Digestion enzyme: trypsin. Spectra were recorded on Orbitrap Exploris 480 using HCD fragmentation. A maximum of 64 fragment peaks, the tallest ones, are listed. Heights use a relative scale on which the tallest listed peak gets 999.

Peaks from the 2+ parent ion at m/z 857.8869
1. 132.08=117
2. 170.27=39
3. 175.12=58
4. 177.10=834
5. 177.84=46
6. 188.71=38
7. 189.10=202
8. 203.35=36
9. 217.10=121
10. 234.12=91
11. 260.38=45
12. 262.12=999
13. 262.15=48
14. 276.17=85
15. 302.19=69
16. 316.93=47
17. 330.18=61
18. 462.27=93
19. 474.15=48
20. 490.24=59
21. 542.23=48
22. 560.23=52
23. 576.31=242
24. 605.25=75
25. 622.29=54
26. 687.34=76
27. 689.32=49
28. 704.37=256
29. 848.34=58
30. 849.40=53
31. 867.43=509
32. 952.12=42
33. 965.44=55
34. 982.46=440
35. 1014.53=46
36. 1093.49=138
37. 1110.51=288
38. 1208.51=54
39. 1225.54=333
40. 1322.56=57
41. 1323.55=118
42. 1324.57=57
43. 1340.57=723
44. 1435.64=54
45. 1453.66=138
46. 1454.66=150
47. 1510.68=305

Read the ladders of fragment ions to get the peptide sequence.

The precursor at m/z 857.8869, charge 2+, has a neutral mass of 1713.759 Da.

y series (read from the C-terminus; start 19.018, water plus a proton):
y1 175.12: +156.10 = R
y2 276.17: +101.05 = T
y4 462.27: +186.10 = a gap that could be S + V
y5 576.31: +114.04 = N
y6 704.37: +128.06 = Q
y7 867.43: +163.06 = Y
y8 982.46: +115.03 = D
y9 1110.51: +128.05 = Q
y10 1225.54: +115.03 = D
y11 1340.57: +115.03 = D
y12 1453.66: +113.09 = L/I
y13 1510.68: +57.02 = G
From: last y ion; to: whole peptide (MH+); difference: 204.09 = F with the terminal +57.02

b series, read from the N-terminus, starting from a proton (1.007):
b2 262.12: +261.11 = a gap that could be F + N
b4 490.24: +228.12 = a gap that could be D + L/I, or E + V
b5 605.25: +115.01 = D
b7 848.34: +243.09 = a gap that could be D + Q, or E + N, or G + W

Reading, N- to C-terminus: [Carbamidomethyl]-FGLDDQDYQN{186.10}TR (unresolved stretches are given as masses). Leu and Ile weigh the same, so both are written L.

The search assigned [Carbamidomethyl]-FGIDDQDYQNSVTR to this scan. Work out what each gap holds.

The gap of 186.10 is SV, calculated 186.100.
Its calculated mass is 1713.759 Da, and the precursor gives 1713.759.

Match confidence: probable, 85%
Fragment ions: 175.12 y1, 177.10 a1, 234.12 a2, 262.12 b2, 276.17 y2, 462.27 y4, 474.15 internal DDQD, 490.24 b4, 576.31 y5, 605.25 b5, 687.34 y6-NH3, 704.37 y6, 848.34 b7, 867.43 y7, 965.44 y8-NH3, 982.46 y8, 1093.49 y9-NH3, 1110.51 y9, 1208.51 y10-NH3, 1225.54 y10, 1322.56 y11-H2O, 1323.55 y11-NH3, 1340.57 y11, 1435.64 y12-H2O, 1453.66 y12, 1454.66 y12 M+1, 1510.68 y13